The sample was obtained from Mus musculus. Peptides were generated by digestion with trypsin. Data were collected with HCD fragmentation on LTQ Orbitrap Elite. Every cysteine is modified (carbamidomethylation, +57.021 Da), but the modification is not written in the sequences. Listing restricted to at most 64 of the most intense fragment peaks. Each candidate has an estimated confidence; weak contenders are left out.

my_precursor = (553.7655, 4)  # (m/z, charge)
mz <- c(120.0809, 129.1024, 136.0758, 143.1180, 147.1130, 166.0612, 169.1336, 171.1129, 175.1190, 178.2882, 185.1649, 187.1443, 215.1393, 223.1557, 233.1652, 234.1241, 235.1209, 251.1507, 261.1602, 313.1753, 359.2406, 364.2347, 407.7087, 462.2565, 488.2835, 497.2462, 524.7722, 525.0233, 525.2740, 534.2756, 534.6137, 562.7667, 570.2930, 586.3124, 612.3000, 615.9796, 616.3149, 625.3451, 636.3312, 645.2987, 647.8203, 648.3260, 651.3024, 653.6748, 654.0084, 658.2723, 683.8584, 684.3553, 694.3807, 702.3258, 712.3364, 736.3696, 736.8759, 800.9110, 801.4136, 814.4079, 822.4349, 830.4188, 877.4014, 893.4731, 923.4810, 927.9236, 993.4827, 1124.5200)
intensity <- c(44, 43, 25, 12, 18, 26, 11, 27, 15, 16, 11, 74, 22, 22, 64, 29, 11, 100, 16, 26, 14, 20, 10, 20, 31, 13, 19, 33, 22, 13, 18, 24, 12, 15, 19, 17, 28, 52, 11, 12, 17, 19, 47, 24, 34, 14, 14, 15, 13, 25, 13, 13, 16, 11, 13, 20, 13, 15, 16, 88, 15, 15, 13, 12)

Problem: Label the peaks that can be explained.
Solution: 147.1130 = y1; 645.2987 = y5; 702.3258 = y6; 830.4188 = y7; 993.4827 = y8; 497.2462 = y8++; 1124.5200 = y9; 562.7667 = y9++; 612.3000 = y10++; 647.8203 = y11++; 712.3364 = y12++; 877.4014 = y15++; 927.9236 = y16++; 651.3024 = y17+++; 261.1602 = b2; 129.1024 = y1-H2O; 233.1652 = a2; 658.2723 = int. PTDSQE; 120.0809 = F immonium; 136.0758 = Y immonium; 648.3260 = y11++ iso1

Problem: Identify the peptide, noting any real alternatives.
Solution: LFPTDSQEAVMYKGEHTMK - 0.99

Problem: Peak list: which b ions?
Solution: b2.

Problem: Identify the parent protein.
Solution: Protein disulfide-isomerase-like protein of the testis (Pdilt, Q9DAN1), residues 462 to 480.